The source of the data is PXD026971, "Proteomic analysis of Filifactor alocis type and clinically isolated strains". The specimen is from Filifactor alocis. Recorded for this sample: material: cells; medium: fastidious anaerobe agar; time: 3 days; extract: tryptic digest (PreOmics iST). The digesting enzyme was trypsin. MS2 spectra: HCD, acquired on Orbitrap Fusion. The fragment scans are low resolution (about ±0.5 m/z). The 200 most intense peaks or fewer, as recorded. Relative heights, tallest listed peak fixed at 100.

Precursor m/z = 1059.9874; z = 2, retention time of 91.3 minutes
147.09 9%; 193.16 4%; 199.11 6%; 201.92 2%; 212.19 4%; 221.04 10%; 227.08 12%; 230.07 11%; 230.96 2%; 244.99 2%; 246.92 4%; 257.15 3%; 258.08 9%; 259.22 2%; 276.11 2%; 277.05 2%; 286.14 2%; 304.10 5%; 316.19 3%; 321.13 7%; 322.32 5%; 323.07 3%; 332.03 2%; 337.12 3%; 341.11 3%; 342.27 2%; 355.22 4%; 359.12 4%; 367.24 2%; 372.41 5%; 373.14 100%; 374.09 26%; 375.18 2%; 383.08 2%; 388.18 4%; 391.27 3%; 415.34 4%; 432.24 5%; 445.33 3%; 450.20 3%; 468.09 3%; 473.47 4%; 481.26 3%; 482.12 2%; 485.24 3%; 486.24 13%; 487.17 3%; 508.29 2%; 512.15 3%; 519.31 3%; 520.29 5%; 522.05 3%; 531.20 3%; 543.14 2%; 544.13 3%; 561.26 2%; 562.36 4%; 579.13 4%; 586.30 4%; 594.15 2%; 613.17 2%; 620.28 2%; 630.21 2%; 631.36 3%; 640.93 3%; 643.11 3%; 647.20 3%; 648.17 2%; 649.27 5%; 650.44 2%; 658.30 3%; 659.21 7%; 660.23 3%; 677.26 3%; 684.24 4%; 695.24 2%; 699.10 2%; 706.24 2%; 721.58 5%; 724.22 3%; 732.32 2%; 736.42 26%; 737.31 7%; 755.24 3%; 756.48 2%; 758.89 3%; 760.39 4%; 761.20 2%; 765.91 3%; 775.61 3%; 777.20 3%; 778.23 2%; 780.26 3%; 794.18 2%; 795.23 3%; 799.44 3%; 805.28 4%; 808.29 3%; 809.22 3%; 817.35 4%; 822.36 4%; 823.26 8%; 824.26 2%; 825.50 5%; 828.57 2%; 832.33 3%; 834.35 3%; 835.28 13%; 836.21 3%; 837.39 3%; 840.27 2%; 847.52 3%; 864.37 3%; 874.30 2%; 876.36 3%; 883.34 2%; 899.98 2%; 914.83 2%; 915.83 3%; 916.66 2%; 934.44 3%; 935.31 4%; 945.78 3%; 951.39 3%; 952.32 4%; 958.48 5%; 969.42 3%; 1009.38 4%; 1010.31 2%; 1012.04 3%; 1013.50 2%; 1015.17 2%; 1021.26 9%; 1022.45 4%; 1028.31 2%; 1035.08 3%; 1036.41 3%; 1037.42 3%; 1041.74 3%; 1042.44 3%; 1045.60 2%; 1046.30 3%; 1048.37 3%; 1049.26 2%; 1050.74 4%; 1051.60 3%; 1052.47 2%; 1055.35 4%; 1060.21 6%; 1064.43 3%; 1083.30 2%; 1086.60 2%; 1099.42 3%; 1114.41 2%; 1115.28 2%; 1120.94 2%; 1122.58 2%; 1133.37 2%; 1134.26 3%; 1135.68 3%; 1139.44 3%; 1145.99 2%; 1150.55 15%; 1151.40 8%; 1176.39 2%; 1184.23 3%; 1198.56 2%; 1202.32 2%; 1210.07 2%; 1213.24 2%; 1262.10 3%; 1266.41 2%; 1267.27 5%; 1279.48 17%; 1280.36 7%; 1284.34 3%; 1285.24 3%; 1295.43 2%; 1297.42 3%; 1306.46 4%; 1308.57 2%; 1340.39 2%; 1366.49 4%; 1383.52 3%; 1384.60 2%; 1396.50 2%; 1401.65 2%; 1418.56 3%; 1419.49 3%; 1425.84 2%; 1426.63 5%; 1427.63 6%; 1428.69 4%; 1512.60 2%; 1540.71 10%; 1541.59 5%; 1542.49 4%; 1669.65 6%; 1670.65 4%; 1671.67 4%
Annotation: y1 = 147.09, b2 = 221.04, y2-H2O = 258.08, y2 = 276.11, b3-H2O = 304.10, y3 = 373.14, y3 M+1 = 374.09, b4 = 450.20, y4 = 486.24, y4 M+1 = 487.17, b5 = 579.13, y5 = 649.27, y5 M+1 = 650.44, y6 = 736.42, y6 M+1 = 737.31, y7-H2O = 817.35, b7-H2O = 822.36, b7-NH3 = 823.26, b7-NH3 M+1 = 824.26, y7 or y13^2 = 835.28, b7 = 840.27, b8-H2O = 951.39, b8-NH3 = 952.32, b8 = 969.42, y9 = 1150.55, y9 M+1 = 1151.40, b10-H2O = 1266.41, y10 = 1279.48, y10 M+1 = 1280.36, b11-NH3 = 1366.49, b11 = 1383.52, b11 M+1 = 1384.60, y11 = 1426.63, y12 = 1540.71, y12 M+1 = 1541.59
Hits:
1) GYTQENFEEWVSYIPEK	99%
Modified residues: none
Elemental formula: C98H135N21O32
Bond coverage: 12 of 16
Protein: Uncharacterized protein (HMPREF0389_01034, D6GQQ9)
Residues: 2-18